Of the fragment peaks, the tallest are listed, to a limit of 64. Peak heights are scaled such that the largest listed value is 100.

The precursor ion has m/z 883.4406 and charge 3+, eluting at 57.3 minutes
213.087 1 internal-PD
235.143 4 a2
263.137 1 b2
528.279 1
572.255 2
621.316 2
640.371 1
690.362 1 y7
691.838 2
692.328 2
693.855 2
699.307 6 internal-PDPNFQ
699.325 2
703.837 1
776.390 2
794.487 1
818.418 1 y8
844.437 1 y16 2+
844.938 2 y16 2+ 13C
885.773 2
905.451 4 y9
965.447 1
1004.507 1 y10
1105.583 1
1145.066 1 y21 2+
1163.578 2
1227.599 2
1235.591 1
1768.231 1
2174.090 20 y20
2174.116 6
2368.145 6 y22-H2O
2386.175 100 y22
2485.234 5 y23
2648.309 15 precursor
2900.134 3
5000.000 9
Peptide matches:
1. YVPDPNFQPEKVETVSQAC[Carbamidomethyl]AGLAK (confidence 0.90)
Calculated monoisotopic mass: 2647.2952 Da; Mass error: +1.8 ppm; Explained intensity: 79%; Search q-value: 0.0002; Measured neutral mass: 2647.300 Da

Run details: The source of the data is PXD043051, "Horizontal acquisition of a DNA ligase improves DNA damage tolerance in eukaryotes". The biological material was derived from Adineta vaga. Sample conditions: material: whole animal soluble protein extract. The protease used was trypsin. The instrument used was timsTOF Pro.